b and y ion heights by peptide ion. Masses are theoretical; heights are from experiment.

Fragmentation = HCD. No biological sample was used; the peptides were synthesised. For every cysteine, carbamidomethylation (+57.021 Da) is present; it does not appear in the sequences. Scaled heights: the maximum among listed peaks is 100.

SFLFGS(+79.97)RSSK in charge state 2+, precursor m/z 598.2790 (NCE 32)
147.1128, 14.00 "y1"
234.1448, 3.00 "y2"
235.1077, 100.00 "b2"
321.1768, 2.00 "y3"
348.1918, 27.00 "b3"
424.6867, 7.00 "y7++"
477.2780, 4.00 "y4"
481.2288, 8.00 "y8++"
554.7630, 2.00 "y9++"
701.2978, 6.00 "y6"
848.3662, 14.00 "y7"
961.4503, 8.00 "y8"

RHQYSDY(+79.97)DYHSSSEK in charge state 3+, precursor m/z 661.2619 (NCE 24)
147.1128, 38.99 "y1"
294.1673, 12.00 "b2"
337.6588, 32.01 "y6++"
419.1905, 100.00 "y7++"
422.2259, 12.00 "b3"
476.7040, 10.00 "y8++"
537.2515, 68.99 "y5"
573.2061, 42.99 "b8++"
585.2892, 10.00 "b4"
598.2188, 62.01 "y9++"
655.7323, 18.01 "y10++"
674.3104, 36.01 "y6"
723.2672, 34.01 "b10++"
787.3482, 30.00 "b6"
837.3737, 8.00 "y7"
844.8093, 24.00 "y13++"
913.3387, 10.00 "y14++"
918.3365, 91.99 "b14++"
1145.4048, 60.99 "b8"
1308.4681, 23.00 "b9"

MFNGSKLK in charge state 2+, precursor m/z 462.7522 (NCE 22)
147.1128, 12.00 "y1"
260.1969, 4.00 "y2"
279.1162, 34.01 "b2"
323.6978, 4.00 "y6++"
393.1591, 6.00 "b3"
397.2320, 18.99 "y7++"
475.3239, 2.00 "y4"
532.3453, 17.00 "y5"
646.3882, 100.00 "y6"
778.3916, 7.00 "b7"
793.4567, 39.99 "y7"

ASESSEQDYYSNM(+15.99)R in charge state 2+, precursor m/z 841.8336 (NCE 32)
159.0764, 32.01 "b2"
175.1190, 15.00 "y1"
288.1190, 18.99 "b3"
322.1544, 13.00 "y2"
375.1510, 20.00 "b4"
436.1973, 25.00 "y3"
462.1831, 5.00 "b5"
523.2293, 100.00 "y4"
546.7244, 3.00 "y8++"
591.2256, 6.00 "b6"
611.2457, 1.00 "y9++"
686.2927, 87.01 "y5"
698.2777, 1.00 "y11++"
719.2842, 4.00 "b7"
806.3150, 1.00 "y13++"
834.3112, 7.00 "b8"
849.3560, 62.99 "y6"
964.3829, 70.02 "y7"
997.3745, 1.00 "b9"
1092.4415, 58.01 "y8"
1221.4841, 30.00 "y9"
1308.5161, 31.01 "y10"
1395.5481, 25.00 "y11"
1524.5907, 3.00 "y12"